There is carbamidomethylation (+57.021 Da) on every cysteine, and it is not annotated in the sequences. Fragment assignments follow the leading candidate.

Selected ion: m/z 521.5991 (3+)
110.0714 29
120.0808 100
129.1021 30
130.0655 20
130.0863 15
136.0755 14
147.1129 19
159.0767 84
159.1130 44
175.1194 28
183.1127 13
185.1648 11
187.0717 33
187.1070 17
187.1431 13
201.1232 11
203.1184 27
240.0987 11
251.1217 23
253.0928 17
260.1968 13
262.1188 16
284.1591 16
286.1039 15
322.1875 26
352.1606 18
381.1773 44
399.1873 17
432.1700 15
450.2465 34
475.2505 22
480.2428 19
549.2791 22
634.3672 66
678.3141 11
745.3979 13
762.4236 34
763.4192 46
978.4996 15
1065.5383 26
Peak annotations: imm F 120.0808; internal SV-CO 159.1130; y1+ 175.1194; internal SI-H2O 183.1127; internal SV 187.1070; internal SI 201.1232; a3+ 284.1591; y2+ 322.1875; b4-H2O+ 381.1773; b4+ 399.1873; internal SSEQ 432.1700; y3+ 450.2465; b5-H2O+ 480.2428; y5+ 634.3672; y6-NH3+ 745.3979; y6+ 762.4236; y8+ 978.4996; y9+ 1065.5383
Candidate peptides:
- [-18.0106]-ESISVSSEQLAQFR [favoured]
Precursor neutral mass: 1561.775 Da

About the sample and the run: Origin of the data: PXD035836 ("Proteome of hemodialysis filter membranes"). The sample under study is from Homo sapiens. Recorded for this sample: material: hemodialysis membrane eluate; clinical group: end stage renal disease; treatment: hemodialysis; extract: chaotropic buffer elution; time: day 5; method: Orbitrap Exploris 480 with FAIMS. Protein digestion was performed with trypsin. The data were collected using HCD fragmentation.